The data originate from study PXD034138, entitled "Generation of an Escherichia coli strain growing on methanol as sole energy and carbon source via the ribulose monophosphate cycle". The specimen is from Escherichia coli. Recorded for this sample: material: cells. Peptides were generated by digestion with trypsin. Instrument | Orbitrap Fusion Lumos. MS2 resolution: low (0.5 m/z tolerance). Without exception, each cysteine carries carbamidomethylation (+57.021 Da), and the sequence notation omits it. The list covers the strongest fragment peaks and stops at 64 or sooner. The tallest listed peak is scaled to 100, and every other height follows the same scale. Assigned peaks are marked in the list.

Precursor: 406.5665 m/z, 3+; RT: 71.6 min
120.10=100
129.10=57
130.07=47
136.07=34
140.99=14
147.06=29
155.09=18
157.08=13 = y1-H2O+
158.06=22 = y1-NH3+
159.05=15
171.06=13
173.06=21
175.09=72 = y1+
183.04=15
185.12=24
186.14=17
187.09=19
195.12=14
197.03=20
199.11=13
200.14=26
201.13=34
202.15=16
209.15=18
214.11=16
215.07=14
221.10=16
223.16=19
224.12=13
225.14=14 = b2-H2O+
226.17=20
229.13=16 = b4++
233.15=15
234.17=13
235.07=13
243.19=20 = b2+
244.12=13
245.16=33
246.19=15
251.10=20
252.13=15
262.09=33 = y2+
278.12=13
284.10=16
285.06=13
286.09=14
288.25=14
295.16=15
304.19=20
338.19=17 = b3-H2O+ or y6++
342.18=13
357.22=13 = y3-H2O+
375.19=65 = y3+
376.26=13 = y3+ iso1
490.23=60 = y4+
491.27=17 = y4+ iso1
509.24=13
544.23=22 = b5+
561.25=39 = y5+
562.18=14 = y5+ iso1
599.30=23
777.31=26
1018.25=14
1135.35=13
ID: NKLTSLADLSR - 0.99
Precursor mass error: +0.1 ppm; Taxon: Escherichia coli; Observed mass: 1216.678 Da